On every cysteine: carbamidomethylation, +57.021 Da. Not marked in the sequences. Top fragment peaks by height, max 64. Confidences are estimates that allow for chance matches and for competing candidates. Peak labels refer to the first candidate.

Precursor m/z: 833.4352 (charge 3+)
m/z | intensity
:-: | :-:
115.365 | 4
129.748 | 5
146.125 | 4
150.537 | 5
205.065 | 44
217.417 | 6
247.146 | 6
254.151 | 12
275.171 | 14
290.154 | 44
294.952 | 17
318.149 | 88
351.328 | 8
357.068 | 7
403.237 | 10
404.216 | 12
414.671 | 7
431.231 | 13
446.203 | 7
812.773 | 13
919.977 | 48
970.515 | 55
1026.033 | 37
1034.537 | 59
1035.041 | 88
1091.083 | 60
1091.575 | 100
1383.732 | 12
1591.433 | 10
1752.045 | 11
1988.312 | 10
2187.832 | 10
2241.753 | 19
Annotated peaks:
205.065	b2
254.151	b3-CH4SO
275.171	y3
290.154	a3
318.149	b3
403.237	a4
404.216	y4
431.231	b4
919.977	y16 2+
970.515	y17 2+
1026.033	y18-NH3 2+
1034.537	y18 2+
1035.041	y18 2+ isotope
1091.083	y19 2+
Rank 1: M[Oxidation]GLIQTPDQLRFSYMAIIEGAK
Estimated confidence: probable
Formula: C111H180N28O33S2
Monoisotopic mass: 2497.2709 Da
Mass error: +5.1 ppm
Share of listed intensity explained: 69%
Cleavages seen: 7 of 21
Source protein: Tyrosine-protein phosphatase non-receptor type 2 (PTPN2, P17706)
Position in protein: 256-277
Taxon: Homo sapiens
Neutral mass: 2497.284 Da

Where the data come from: Taxon: Homo sapiens. Protease: trypsin. Tandem mass spectra were obtained by HCD.